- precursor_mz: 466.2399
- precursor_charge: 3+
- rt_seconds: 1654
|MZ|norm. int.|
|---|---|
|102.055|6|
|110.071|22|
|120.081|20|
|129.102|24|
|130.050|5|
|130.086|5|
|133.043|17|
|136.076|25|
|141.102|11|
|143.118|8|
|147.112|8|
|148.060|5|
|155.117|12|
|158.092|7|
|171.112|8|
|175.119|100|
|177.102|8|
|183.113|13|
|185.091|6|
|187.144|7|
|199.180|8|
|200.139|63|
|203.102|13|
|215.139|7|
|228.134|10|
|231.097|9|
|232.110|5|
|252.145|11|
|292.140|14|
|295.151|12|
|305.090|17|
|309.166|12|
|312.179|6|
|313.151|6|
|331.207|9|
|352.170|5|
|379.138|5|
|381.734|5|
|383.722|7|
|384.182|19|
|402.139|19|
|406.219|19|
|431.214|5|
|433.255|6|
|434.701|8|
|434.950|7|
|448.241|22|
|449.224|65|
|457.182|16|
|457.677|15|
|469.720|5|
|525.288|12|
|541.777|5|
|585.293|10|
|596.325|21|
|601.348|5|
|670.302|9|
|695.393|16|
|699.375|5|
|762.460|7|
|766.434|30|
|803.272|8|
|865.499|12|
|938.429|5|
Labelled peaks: 175.119 [y1]; 331.207 [y3]; 525.288 [y4]; 596.325 [y5]; 695.393 [y6]; 766.434 [y7]; 383.722 [y7²⁺]; 865.499 [y8]; 433.255 [y8²⁺]; 541.777 [y10²⁺]; 585.293 [y11²⁺]; 228.134 [b2]; 158.092 [y1-NH3]; 200.139 [a2]; 305.090 [int SGC(cam)]; 110.071 [imm. H]; 133.043 [imm. C(cam)]
Sequence: NISGC(cam)VAVAH(cam)GVR (prob. 75%)
Precursor neutral mass: 1395.698 Da

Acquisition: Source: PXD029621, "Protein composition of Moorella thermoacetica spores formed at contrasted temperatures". Sample species: Moorella thermoacetica ATCC 39073. Sample conditions: strain: ATCC 39073; material: spores; treatment: sporulation at 55 °C; medium: meat liver agar; extract: total spore protein extract. Proteins were cut into peptides with trypsin. Measured on Exactive Plus (HCD).